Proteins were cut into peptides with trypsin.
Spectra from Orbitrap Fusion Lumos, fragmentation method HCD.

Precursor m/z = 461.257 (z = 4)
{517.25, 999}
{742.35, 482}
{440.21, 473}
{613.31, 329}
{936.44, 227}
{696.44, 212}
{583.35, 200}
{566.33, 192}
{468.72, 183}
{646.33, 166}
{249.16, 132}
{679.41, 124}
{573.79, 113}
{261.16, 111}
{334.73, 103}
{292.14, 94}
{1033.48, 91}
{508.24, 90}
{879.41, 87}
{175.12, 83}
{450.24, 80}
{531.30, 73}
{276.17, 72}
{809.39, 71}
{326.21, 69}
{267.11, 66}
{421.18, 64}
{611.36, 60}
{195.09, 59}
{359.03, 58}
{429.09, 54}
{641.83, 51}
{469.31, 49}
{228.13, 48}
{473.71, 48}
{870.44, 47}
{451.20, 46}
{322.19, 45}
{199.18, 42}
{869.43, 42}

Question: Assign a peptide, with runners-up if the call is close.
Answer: LKVQNLLPGHEYQFR, near certain

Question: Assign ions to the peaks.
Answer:
| m/z | ion |
|---|---|
| 517.25 | y8^2 |
| 742.35 | y5 |
| 440.21 | y6^2 |
| 613.31 | y4 |
| 936.44 | y7 |
| 696.44 | b6 |
| 583.35 | b5 |
| 566.33 | b5-NH3 |
| 468.72 | y7^2 |
| 679.41 | b6-NH3 |
| 573.79 | y9^2 |
| 292.14 | internal PGH |
| 1033.48 | y8 |
| 508.24 | y8-H2O^2 |
| 879.41 | y6 |
| 175.12 | y1 |
| 450.24 | y3 |
| 267.11 | internal HE |
| 421.18 | internal PGHE |
| 195.09 | internal GH |
| 469.31 | b4 |
| 228.13 | internal VQ |
| 322.19 | y2 |

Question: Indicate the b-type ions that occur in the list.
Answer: b4, b5 and b6.

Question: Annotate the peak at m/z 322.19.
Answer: Assignment for m/z 322.19: y2, i.e. the last 2 residues (FR), charge 1+.